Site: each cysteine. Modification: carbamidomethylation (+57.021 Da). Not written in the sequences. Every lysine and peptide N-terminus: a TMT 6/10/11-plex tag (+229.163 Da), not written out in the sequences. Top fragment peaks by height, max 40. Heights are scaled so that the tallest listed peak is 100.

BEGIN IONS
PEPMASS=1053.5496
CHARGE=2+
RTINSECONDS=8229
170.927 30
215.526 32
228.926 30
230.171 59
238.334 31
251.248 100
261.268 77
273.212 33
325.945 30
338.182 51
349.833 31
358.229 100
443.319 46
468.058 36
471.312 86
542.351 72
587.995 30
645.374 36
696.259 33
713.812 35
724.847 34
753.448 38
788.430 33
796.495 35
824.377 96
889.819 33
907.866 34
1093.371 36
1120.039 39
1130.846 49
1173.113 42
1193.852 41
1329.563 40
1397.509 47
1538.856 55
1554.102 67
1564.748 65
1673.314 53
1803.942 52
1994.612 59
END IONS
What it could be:
- AGIAPNVTLTDEEVEYR | very likely
Modified residues: only the fixed ones | Molecular formula: C89[13C]4H149N22[15N]O32 | Theoretical neutral mass: 2105.0844 Da | Mass error: +0.1 ppm | Share of listed intensity explained: 34% | Backbone bonds with an ion: 6 of 16 | Source protein: WD repeat-containing protein 63 (MGAL_10B057139, A0A8B6FPZ4) | Protein positions: 918-934 | Precursor neutral mass: 2105.085 Da
Assignments:
m/z 338.182: y2
m/z 824.377: y6
m/z 1564.748: y13
m/z 358.229: b2
m/z 471.312: b3
m/z 542.351: b4
m/z 753.448: b6
m/z 273.212: a1
m/z 443.319: a3
m/z 230.171: tag ion

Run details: This sample is of Mytilus galloprovincialis origin. The peptides result from digestion with trypsin. Spectra were acquired on LTQ Orbitrap Elite.